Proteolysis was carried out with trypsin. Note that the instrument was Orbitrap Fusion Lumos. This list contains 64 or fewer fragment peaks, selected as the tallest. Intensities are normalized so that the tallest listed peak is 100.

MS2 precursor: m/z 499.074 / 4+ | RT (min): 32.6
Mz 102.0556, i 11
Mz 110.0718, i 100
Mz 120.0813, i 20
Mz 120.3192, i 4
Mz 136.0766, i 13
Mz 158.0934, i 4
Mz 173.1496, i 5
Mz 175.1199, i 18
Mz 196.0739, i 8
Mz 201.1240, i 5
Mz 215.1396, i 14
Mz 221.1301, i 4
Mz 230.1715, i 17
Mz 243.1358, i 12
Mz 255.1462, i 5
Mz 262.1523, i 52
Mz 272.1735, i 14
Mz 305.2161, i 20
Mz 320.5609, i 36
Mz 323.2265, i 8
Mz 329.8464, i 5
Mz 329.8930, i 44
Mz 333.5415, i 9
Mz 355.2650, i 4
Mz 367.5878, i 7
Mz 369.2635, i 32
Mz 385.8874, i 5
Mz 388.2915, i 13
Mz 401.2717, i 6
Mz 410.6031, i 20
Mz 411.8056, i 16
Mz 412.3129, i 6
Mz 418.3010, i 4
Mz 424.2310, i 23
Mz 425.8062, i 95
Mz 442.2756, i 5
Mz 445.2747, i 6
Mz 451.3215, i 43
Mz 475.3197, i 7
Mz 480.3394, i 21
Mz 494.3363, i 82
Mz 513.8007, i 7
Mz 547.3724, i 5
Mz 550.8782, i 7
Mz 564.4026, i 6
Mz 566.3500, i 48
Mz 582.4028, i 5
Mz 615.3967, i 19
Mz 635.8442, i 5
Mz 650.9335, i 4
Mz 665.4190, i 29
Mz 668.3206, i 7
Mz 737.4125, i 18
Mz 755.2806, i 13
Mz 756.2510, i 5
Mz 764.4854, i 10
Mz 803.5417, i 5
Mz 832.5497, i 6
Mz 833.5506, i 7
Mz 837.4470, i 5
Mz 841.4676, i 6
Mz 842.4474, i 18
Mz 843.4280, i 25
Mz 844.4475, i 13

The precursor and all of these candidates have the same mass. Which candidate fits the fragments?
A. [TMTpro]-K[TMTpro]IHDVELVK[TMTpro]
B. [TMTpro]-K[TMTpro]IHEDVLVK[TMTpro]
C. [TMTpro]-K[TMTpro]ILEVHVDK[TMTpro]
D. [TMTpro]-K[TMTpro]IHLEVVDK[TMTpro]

[TMTpro]-K[TMTpro]IHLEVVDK[TMTpro], option D. Totals of matched b and y ions: 5 for A, 5 for B, 5 for C and 12 for D.

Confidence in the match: 99%
Fragment matches:
110.07 H immonium
425.81 b2 2+
494.34 b3 2+
566.35 y2
329.89 b3 3+
451.32 y1
369.26 b1 2+
665.42 y3
305.22 intact tag
410.60 b5 3+
615.40 b5 2+
215.14 internal LE-CO
243.14 internal LE
102.06 E immonium
764.49 y4
550.88 b4 2+
367.59 b4 3+